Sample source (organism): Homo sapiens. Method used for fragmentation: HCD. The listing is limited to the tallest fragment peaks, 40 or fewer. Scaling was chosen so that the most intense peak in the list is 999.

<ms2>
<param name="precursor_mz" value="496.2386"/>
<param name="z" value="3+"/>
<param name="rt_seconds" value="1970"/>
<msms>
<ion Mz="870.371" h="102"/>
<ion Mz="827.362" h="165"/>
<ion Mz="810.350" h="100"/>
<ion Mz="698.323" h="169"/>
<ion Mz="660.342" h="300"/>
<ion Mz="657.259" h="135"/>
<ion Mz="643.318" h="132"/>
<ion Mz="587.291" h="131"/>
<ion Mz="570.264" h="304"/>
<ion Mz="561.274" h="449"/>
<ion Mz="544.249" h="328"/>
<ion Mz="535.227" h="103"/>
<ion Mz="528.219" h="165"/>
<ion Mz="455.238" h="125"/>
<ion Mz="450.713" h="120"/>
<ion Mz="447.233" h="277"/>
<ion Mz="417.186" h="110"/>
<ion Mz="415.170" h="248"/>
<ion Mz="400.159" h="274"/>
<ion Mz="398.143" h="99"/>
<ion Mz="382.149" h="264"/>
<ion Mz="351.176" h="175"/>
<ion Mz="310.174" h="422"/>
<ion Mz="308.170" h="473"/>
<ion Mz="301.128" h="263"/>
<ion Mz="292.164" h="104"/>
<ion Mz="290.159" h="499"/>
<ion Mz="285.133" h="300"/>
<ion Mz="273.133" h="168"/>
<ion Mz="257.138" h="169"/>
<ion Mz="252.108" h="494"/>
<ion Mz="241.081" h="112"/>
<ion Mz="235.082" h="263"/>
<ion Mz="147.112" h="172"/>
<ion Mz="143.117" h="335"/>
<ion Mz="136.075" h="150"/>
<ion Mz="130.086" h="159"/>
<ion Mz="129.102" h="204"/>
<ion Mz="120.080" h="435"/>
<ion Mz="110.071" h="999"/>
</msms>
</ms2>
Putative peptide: GLHFDQEVNHYK
Estimated confidence: very high, 99%
Chemical formula: C67H95N19O20
Monoisotopic mass: 1485.7001 Da
Precursor mass error: -4.1 ppm
Intensity explained: 86%
Bond coverage: 9 of 11
Protein: Ethanolamine-phosphate cytidylyltransferase (PCYT2, Q99447)
Position in protein: 248-259
Observed mass: 1485.694 Da
Assigned peaks: 110.071: immonium H; 290.159: b3-H2O; 252.108: internal NH; 308.170: b3; 561.274: y4; 120.080: immonium F; 310.174: y2; 143.117: a2; 544.249: y4-NH3; 570.264: b5; 285.133: internal HF; 660.342: y5; 447.233: y3; 400.159: internal HFD; 301.128: internal HY; 415.170: internal NHY; 129.102: y1-H2O; 351.176: internal VNH; 147.112: y1; 257.138: internal HF-CO; 698.323: b6; 273.133: internal HY-CO; 827.362: b7; 528.219: internal HFDQ; 130.086: y1-NH3; 136.075: immonium Y; 643.318: y5-NH3; 455.238: b4; 450.713: y7-NH3(2+); 292.164: y2-H2O